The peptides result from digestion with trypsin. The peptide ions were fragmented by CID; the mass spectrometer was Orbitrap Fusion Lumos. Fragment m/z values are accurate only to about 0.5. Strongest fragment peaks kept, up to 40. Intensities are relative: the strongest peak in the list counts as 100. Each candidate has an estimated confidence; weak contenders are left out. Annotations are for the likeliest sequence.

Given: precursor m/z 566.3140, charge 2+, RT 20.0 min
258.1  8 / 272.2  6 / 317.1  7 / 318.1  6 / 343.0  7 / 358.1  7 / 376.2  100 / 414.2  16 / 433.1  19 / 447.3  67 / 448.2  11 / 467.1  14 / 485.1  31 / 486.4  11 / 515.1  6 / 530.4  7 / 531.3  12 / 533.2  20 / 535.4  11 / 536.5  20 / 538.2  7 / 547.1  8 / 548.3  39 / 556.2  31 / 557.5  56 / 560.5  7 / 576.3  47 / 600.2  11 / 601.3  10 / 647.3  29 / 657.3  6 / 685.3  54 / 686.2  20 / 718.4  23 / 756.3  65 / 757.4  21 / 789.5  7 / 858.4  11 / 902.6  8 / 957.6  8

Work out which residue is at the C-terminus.
Lysine (K)

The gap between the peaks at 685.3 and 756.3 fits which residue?
The step is 71.0; alanine (A) has residue mass 71.0 and matches it.

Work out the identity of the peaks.
376.2: y1 +K[TMT6plex]
447.3: y2 +A
576.3: y3 +E
647.3: y4 +A
718.4: y5 +A
789.5: y6 +A
343.0: b4
414.2: b5 +A
485.1: b6 +A
556.2: b7 +A
685.3: b8 +E
756.3: b9 +A
467.1: b6-H2O
538.2: b7-H2O
657.3: a8
557.5: precursor-H2O++
448.2: y2 M+1
686.2: b8 M+1
757.4: b9 M+1

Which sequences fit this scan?
AAAEAAAEAK[TMT6plex]
Confidence: confident

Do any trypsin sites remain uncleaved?
There are none.

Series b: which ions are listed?
b4, b5, b6, b7, b8 and b9.

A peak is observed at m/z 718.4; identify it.
The peak at m/z 718.4 is assigned to y5, which represents the last 5 residues (AAEAK), charge 1+.